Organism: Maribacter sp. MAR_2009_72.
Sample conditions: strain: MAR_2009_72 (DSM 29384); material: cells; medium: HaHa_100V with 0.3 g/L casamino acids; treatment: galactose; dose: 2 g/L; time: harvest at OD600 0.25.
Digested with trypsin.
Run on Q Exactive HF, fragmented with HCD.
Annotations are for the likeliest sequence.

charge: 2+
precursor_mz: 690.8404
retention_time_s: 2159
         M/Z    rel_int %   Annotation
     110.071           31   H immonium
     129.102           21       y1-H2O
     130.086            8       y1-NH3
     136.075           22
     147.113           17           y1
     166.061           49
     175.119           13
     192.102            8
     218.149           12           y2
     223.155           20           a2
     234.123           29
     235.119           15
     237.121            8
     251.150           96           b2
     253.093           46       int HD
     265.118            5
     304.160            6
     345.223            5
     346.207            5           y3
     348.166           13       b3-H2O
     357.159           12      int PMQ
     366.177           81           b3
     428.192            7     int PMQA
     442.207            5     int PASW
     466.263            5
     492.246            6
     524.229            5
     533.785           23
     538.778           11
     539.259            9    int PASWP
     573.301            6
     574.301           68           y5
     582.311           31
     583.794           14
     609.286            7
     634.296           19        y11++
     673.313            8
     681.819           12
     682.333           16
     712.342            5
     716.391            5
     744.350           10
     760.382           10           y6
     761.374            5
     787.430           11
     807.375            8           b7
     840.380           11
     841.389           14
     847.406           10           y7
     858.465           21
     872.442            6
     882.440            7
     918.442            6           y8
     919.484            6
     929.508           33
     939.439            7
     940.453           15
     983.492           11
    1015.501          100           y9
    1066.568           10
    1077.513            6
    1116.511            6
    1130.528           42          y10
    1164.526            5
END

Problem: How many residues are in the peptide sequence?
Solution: 12 residues long.

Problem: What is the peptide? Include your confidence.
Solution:
- IHDPASWPMQAK (99%)